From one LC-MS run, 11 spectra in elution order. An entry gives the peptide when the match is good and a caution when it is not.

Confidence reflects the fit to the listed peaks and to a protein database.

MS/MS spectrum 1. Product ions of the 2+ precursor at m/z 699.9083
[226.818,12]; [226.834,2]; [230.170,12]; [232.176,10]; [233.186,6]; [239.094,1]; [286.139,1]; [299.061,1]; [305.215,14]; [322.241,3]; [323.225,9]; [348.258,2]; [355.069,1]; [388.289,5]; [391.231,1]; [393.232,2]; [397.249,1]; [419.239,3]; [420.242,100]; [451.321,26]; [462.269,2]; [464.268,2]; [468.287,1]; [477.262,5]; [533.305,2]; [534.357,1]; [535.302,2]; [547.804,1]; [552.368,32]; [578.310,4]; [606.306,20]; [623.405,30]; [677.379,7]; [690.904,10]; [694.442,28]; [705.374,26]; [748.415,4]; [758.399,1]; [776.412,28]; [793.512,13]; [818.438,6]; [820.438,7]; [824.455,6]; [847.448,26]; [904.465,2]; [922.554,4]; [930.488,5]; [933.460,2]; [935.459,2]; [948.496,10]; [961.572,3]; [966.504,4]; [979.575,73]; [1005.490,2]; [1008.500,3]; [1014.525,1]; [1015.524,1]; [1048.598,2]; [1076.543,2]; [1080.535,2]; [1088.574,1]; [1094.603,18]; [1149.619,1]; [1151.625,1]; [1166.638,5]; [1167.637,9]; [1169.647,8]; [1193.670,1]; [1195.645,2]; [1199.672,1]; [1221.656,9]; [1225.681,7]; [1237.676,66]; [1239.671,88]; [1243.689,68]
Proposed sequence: [TMTpro]-N[Deamidated]GEVAATK[TMTpro] - 0.99
Chemical formula: C48[13C]14H105N11[15N]4O20
Peak labels: {"GEV internal": 286.14, "intact tag": 305.22, "b1": 420.24, "y1": 451.32, "b2": 477.26, "y2-H2O": 534.36, "y2": 552.37, "a3": 578.31, "b3": 606.31, "y3": 623.41, "a4": 677.38, "precursor-H2O(2+)": 690.90, "y4": 694.44, "b4": 705.37, "a5": 748.42, "b5-H2O": 758.40, "b5": 776.41, "y5": 793.51, "b6": 847.45, "y6": 922.55, "b7-H2O": 930.49, "b7": 948.50, "y7-H2O": 961.57, "y7": 979.58}

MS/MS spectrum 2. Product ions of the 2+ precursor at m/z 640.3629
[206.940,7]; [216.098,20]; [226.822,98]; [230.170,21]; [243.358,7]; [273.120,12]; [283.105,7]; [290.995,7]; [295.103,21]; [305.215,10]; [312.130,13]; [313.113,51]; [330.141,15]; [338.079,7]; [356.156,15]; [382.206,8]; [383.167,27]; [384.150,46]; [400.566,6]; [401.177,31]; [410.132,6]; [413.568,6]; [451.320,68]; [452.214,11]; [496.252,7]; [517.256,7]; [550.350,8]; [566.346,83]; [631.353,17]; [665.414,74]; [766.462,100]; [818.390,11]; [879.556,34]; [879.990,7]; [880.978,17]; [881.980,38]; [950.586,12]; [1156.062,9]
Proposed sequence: QSNALTVDK[TMTpro] - 0.99
Chemical formula: C48[13C]7H95N13[15N]2O19
Peak labels: {"b2": 216.10, "SNA internal": 273.12, "intact tag": 305.22, "b3-H2O": 312.13, "b3-NH3": 313.11, "b3": 330.14, "b4-H2O": 383.17, "b4-NH3": 384.15, "b4": 401.18, "y1": 451.32, "b5-H2O": 496.25, "y2": 566.35, "precursor-H2O(2+)": 631.35, "y3": 665.41, "y4": 766.46, "y5": 879.56, "y6": 950.59}

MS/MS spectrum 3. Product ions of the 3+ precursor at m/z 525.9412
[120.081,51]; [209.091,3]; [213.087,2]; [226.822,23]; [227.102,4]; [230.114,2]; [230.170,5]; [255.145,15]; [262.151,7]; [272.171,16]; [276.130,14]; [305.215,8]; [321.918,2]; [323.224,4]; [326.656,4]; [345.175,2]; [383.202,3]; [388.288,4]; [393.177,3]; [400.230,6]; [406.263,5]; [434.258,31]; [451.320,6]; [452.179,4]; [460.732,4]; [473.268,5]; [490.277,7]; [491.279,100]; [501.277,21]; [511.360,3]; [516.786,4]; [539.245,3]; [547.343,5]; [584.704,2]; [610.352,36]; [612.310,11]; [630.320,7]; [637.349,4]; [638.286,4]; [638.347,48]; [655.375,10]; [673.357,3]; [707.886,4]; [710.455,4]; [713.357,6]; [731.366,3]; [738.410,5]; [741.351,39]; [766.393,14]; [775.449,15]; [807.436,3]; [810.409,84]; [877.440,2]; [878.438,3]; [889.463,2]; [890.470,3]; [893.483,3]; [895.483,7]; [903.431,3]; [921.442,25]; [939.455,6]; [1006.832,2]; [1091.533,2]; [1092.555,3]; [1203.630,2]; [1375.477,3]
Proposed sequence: not identified

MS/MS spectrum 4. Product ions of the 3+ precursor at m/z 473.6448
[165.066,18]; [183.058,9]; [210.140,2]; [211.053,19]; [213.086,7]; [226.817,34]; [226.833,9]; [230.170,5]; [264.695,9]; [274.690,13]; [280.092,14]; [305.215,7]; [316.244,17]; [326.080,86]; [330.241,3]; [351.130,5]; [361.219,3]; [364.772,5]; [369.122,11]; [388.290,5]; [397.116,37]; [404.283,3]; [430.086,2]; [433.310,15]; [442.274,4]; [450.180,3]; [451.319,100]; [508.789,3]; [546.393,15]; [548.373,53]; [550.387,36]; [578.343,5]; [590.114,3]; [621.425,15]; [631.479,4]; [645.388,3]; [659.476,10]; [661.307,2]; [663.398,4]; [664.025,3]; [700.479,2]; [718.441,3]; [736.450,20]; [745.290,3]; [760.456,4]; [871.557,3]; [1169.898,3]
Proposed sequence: K[TMTpro]ILPDPK[TMTpro] - 0.65 or [TMTpro]-KILPDPK[TMTpro] - 0.15 or anything else - 0.20
Peak labels (top candidate): {"b2-H2O(2+)": 264.70, "y2(2+)": 274.69, "intact tag": 305.22, "b3(2+)": 330.24, "y1-H2O": 433.31, "y1": 451.32, "b2": 546.39, "y2": 548.37, "a3": 631.48, "y3-H2O": 645.39, "b3": 659.48, "y3": 663.40, "y4": 760.46, "b5": 871.56}

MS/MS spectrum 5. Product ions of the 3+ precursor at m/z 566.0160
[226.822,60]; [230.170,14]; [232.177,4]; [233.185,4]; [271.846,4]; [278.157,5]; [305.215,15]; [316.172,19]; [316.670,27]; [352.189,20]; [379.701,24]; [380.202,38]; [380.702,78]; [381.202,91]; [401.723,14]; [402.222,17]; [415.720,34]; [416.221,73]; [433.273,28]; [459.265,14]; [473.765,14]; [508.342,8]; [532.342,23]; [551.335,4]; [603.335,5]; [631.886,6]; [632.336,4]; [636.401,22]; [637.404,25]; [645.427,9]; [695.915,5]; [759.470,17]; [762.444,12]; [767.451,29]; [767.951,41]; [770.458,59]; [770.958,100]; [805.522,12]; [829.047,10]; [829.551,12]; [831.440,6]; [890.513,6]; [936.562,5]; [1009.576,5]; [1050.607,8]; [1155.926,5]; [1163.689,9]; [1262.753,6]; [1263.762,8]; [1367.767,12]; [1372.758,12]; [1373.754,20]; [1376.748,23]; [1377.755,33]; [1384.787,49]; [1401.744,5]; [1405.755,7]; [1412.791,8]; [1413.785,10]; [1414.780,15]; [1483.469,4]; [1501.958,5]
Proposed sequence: [TMTpro]-QVLNMPTK[TMTpro]R with an M+1 precursor - 0.45 or anything else - 0.55
Peak labels: {"intact tag": 305.22, "b1": 433.27, "b2": 532.34, "y8(2+)": 631.89, "b3": 645.43, "b4": 759.47, "y4": 805.52, "b5": 890.51, "y5": 936.56, "y6": 1050.61, "y7": 1163.69, "y8": 1262.75, "y8 13C": 1263.76}

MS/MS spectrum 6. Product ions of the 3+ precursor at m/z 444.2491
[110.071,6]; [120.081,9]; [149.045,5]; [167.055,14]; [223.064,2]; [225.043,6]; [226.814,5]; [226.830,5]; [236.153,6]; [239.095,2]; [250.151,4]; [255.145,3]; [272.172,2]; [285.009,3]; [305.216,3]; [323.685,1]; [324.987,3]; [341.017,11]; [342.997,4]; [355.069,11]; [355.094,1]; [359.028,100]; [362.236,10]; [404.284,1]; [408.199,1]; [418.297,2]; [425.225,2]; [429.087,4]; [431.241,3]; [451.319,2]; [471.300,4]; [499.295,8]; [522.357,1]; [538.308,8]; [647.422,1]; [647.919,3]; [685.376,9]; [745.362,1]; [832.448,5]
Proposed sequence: [TMTpro]-GHFFLH[Oxidation]PR - 0.75 or anything else - 0.25
Peak labels: {"immonium H": 110.07, "immonium F": 120.08, "b2(2+)": 250.15, "y2-NH3": 255.15, "y2": 272.17, "intact tag": 305.22, "b3(2+)": 323.69, "b1": 362.24, "y3-NH3": 408.20, "y3": 425.23, "a2": 471.30, "b2": 499.30, "y4": 538.31, "y5": 685.38, "y6": 832.45}

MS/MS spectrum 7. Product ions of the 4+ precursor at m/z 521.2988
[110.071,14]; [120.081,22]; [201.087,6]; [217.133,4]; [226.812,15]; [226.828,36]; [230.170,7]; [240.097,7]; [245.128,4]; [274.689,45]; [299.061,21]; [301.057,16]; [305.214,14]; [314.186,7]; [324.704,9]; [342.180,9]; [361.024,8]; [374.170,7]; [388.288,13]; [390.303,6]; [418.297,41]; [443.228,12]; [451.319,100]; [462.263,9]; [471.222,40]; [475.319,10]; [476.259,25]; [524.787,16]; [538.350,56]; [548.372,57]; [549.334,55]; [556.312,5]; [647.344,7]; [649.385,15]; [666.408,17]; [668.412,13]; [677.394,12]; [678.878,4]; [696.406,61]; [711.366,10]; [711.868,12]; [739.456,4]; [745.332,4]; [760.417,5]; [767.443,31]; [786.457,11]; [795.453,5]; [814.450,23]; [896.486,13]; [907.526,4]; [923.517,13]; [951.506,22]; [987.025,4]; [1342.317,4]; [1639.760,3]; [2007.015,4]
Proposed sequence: [TMTpro]-LGW[Oxidation]HHPPFEIPK[TMTpro] - 0.75 or anything else - 0.25
Peak labels: {"immonium H": 110.07, "immonium F": 120.08, "PF-CO internal": 217.13, "PF internal": 245.13, "y2(2+)": 274.69, "intact tag": 305.21, "PPF internal": 342.18, "PFE internal": 374.17, "a1": 390.30, "b1": 418.30, "y1": 451.32, "PPFE internal": 471.22, "b2": 475.32, "b5(2+)": 476.26, "b6(2+)": 524.79, "y2": 548.37, "b3": 677.39, "b9(2+)": 711.37, "b9(2+) 13C": 711.87, "a4": 786.46, "b4": 814.45, "a5": 923.52, "b5": 951.51}

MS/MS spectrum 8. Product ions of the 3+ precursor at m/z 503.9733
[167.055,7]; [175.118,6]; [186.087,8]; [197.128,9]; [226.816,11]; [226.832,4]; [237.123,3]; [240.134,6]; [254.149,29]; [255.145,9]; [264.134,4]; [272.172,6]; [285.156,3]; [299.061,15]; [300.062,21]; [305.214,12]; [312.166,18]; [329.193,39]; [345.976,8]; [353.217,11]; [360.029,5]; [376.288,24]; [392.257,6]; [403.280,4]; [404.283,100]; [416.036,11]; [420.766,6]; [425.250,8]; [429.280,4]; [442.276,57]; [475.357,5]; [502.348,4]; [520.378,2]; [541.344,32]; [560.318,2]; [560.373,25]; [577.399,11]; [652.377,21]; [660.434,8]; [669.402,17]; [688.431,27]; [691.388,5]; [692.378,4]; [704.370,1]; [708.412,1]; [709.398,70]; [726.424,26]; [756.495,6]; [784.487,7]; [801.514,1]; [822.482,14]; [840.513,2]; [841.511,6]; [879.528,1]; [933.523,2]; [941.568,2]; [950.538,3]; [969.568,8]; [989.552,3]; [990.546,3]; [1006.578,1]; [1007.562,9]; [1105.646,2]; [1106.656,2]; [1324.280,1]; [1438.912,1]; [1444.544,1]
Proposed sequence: unassigned

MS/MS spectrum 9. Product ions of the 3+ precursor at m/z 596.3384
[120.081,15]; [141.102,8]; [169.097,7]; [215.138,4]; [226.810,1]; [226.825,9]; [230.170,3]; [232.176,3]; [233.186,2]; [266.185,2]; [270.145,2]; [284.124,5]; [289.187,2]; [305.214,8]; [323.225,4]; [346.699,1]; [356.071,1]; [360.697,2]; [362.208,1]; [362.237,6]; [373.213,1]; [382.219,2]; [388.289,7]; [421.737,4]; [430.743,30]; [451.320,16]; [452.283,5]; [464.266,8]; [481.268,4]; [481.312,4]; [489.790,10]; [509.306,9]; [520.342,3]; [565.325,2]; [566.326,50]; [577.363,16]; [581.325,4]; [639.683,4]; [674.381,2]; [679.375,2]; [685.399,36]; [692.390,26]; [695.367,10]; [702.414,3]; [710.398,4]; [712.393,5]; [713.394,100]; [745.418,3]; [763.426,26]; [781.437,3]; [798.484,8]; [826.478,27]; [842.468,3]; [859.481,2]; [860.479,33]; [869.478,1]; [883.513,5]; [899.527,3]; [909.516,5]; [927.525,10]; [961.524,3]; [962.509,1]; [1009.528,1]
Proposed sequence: unassigned

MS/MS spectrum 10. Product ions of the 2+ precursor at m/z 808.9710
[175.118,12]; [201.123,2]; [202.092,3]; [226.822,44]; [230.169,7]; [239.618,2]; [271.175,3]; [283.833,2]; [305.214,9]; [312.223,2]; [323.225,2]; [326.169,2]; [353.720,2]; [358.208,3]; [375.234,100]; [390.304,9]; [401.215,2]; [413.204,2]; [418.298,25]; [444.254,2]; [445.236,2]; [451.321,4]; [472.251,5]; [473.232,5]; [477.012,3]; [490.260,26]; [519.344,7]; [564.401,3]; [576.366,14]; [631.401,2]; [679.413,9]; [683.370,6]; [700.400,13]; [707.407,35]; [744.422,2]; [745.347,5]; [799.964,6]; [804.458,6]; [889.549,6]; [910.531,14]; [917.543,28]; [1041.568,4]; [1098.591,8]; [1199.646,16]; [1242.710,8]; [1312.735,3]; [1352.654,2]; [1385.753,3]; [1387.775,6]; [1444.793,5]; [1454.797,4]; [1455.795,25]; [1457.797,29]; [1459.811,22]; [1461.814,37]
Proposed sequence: [TMTpro]-LTGMPIPLN[Deamidated]SLR - 0.99
Chemical formula: C66[13C]7H126N16[15N]2O20S
Peak labels: {"y1": 175.12, "SL internal": 201.12, "y2-NH3": 271.18, "intact tag": 305.21, "PLN[Deamidated] internal": 326.17, "y3-NH3": 358.21, "y3": 375.23, "a1": 390.30, "PLN[Deamidated]S internal": 413.20, "b1": 418.30, "y4-H2O": 472.25, "y4-NH3": 473.23, "y4": 490.26, "b2": 519.34, "b3": 576.37, "a4": 679.41, "y6-NH3": 683.37, "y6": 700.40, "b4": 707.41, "precursor-H2O(2+)": 799.96, "b5": 804.46, "a6": 889.55, "y8": 910.53, "b6": 917.54, "y9": 1041.57, "y10": 1098.59, "y11": 1199.65, "b9": 1242.71}

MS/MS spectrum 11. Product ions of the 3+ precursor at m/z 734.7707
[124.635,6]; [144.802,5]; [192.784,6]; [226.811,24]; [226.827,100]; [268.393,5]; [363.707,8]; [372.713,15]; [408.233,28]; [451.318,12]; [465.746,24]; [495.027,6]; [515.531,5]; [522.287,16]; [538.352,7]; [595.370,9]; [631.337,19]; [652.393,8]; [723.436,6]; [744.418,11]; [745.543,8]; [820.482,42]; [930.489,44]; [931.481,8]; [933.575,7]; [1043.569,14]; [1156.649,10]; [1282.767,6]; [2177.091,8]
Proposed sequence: [TMTpro]-AD[Dehydrated]GTLADLLILPAGGSK[TMTpro] - 0.45 or [TMTpro]-ADGT[Dehydrated]LADLLILPAGGSK[TMTpro] - 0.40 or anything else - 0.15
Peak labels (top candidate): {"y1": 451.32, "y2": 538.35, "y3": 595.37, "b4": 631.34, "y4": 652.39, "y5": 723.44, "b5": 744.42, "y6": 820.48, "b7": 930.49, "y7": 933.58, "b8": 1043.57, "b9": 1156.65}

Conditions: The sample was digested using trypsin. Data were collected on Orbitrap Fusion Lumos.